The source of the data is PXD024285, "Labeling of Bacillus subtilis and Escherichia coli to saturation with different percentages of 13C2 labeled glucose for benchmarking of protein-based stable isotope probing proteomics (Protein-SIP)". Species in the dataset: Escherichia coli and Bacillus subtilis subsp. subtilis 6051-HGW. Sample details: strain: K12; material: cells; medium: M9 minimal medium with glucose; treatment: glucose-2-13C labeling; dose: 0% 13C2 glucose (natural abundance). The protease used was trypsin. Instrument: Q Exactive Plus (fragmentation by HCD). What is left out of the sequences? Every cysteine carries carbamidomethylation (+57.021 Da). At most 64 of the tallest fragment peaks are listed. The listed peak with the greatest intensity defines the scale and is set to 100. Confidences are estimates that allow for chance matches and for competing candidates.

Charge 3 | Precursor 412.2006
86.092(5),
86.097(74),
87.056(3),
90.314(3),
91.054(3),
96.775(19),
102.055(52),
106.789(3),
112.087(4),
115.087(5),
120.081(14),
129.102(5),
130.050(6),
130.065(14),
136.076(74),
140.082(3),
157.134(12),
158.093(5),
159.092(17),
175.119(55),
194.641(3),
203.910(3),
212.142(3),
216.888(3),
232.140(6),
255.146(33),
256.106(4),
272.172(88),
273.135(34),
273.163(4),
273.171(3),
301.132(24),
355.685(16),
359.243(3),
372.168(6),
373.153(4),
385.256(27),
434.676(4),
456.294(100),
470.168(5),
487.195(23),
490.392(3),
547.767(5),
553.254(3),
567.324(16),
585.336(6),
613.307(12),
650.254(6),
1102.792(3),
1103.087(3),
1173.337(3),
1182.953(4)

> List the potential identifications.
#1 NWADYEALPR - very strong, 99%

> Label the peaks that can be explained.
imm L/I 86.097
a1 87.056
imm E 102.055
imm R-NH3 112.087
imm Y 136.076
y1-NH3 158.093
imm W 159.092
y1 175.119
y2-NH3 255.146
y2 272.172
a2 273.135
b2 301.132
b3 372.168
internal WAD 373.153
y3 385.256
y4 456.294
b4-NH3 470.168
b4 487.195
y5-H2O 567.324
y5 585.336
b5 650.254

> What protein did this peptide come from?
Methyl-accepting chemotaxis protein I (tsr, P02942, Escherichia coli), residues 104 to 113.

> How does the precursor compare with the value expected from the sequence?
Referenced to the computed m/z of 412.1999, the error is +1.7 ppm.

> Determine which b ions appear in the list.
b2, b3, b4 and b5.

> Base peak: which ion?
At m/z 456.294 the ion is y4, which denotes the last 4 residues (ALPR), charge 1+.